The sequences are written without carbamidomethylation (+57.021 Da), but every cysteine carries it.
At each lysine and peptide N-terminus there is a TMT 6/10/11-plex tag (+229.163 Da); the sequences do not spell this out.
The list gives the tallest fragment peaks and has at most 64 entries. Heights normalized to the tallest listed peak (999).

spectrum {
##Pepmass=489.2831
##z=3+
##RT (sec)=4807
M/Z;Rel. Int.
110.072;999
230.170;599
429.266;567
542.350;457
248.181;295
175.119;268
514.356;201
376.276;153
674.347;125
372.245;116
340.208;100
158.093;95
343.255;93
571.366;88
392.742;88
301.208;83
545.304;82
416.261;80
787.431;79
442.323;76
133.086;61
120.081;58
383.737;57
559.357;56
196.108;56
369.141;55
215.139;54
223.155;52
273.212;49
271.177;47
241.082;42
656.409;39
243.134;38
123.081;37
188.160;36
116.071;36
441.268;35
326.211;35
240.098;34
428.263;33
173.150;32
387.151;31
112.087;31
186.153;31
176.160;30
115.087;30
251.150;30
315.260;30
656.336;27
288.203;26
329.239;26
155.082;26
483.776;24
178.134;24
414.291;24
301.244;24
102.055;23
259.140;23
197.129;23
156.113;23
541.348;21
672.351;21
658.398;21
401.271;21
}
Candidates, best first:
- AAGLHIEEQLR | 99%
Calculated mass: 1464.8252 Da
Intensity explained: 70%
Bonds covered: 10 of 10
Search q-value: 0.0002
Neutral mass: 1464.827 Da
Interpreted peaks: immonium H 110.072; cleaved tag 230.170; b3 429.266; b4 542.350; y1 175.119; a4 514.356; y5 674.347; b2 372.245; b5²⁺ 340.208; y1-NH3 158.093; b1 301.208; y4 545.304; y3 416.261; y6 787.431; int(EEQ-H2O) 369.141; int(IE-CO) 215.139; int(LH-CO) 223.155; a1 273.212; y2-NH3 271.177; int(IE) 243.134; int(EEQ) 387.151; immonium R-NH3 112.087; int(LH) 251.150; y5-H2O 656.336; y2 288.203; immonium E 102.055; a3 401.271

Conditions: Protease for the digest: trypsin. Mass spectrometer Q Exactive HF, fragmentation HCD.